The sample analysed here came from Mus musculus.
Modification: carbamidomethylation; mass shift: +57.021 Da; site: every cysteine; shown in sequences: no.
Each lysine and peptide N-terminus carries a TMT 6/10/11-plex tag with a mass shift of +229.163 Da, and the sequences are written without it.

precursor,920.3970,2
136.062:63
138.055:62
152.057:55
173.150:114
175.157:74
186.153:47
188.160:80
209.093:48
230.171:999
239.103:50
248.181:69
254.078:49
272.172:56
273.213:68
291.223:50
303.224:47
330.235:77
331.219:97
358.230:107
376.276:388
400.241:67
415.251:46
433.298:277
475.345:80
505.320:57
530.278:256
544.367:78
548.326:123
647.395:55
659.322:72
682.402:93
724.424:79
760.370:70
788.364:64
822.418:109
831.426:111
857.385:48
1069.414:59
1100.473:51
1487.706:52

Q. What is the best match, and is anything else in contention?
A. QGDEES(ph)ENS(ph)VK (0.99)

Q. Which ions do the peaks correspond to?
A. 230.171 = intact tag; 330.235 = a(1); 358.230 = b(1); 376.276 = y(1); 415.251 = b(2); 475.345 = y(2); 530.278 = b(3); 544.367 = y(3)-H3PO4; 659.322 = b(4); 760.370 = a(5); 788.364 = b(5); 857.385 = b(6)-H3PO4; 1100.473 = b(8)-H3PO4

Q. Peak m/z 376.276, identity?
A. You are looking at y(1) at m/z 376.276, which corresponds to the last residue (K), charge 1+.

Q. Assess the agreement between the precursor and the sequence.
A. A theoretical m/z of 920.3944 puts the error at +2.8 ppm.

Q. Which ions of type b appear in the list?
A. b1, b2, b3, b4 and b5.

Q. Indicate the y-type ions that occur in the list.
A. y1 and y2.